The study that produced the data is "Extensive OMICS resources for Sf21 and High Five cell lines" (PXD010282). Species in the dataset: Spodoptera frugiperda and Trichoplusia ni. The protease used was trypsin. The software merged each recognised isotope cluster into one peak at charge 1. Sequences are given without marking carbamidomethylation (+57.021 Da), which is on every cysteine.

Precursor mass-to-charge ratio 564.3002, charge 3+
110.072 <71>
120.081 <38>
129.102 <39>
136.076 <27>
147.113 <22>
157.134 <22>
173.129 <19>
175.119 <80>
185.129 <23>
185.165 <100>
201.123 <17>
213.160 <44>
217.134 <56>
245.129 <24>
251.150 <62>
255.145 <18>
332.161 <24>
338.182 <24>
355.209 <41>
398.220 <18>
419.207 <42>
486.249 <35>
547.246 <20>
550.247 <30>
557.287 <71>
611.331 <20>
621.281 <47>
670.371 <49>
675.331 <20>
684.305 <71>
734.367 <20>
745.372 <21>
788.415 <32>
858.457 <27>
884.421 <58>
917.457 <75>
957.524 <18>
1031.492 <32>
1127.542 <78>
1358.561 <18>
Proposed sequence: IKEDTTGLVLAMPM[Oxidation]R, 0.98
Calculated monoisotopic mass: 1689.8794 Da | Matched intensity: 31% | Measured neutral mass: 1689.879 Da | Residues the ladder does not order: I1-G7, P13-M14
Fragment annotation: y1 = 175.119, y3-CH4SO = 355.209, y3 = 419.207, y4-CH4SO = 486.249, y4 = 550.247, y5-CH4SO = 557.287, y5 = 621.281, y6-CH4SO = 670.371, y6 = 734.367, b7 = 745.372, b8 = 858.457, b9 = 957.524